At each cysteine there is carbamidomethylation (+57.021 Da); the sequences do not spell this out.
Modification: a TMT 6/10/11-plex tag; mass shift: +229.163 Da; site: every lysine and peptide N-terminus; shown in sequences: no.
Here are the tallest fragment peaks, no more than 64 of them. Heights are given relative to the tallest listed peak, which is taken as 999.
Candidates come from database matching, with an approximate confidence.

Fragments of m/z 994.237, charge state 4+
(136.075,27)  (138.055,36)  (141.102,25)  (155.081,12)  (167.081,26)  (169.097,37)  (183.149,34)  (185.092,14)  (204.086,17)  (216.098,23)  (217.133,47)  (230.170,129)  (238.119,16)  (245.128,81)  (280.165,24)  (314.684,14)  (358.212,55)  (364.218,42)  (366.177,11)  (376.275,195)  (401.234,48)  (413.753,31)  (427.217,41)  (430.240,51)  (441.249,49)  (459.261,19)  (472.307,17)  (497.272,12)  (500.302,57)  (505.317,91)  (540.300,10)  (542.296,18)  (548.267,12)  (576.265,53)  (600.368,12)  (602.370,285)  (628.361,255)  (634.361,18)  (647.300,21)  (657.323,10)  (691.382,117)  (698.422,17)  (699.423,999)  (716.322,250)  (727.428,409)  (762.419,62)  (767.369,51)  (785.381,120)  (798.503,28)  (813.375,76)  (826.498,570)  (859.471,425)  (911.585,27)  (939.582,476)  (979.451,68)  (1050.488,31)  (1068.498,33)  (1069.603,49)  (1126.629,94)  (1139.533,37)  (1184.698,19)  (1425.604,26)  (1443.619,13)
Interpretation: CGEAS[Phospho]PPSAACGSPASQLVATPSLELGPIPAGEEK 0.80; alternatively CGEASPPSAACGSPASQLVAT[Phospho]PSLELGPIPAGEEK 0.05
Positional isomers that this scan does not fully resolve.
Protein's organism: Homo sapiens; Neutral mass: 3972.919 Da
Peak annotations for the first candidate:
230.170  whole tag
376.275  y1
427.217  internal PSLE
430.240  y6++
497.272  internal PASQL
505.317  y2
540.300  internal PSLEL
548.267  a3
576.265  b3
634.361  y3
647.300  b4
691.382  y4
716.322  b5-H3PO4
762.419  y5
813.375  b6-H3PO4
859.471  y6
1068.498  b9-H3PO4
1069.603  y8
1126.629  y9
1139.533  b10-H3PO4
1443.619  b13-H3PO4

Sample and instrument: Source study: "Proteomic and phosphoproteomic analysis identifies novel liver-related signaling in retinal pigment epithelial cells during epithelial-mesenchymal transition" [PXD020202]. Species sampled: Homo sapiens. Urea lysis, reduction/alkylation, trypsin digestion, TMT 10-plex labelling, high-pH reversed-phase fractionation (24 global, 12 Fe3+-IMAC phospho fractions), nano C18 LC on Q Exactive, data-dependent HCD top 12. Recorded for this sample: strain: hiPSC-derived retinal pigment epithelium (from IMR-90 fibroblast iPSCs); material: cells. Protease used: trypsin. What were the spectra measured on? Q Exactive. Charge deconvolution was applied to those fragments whose charge was readable.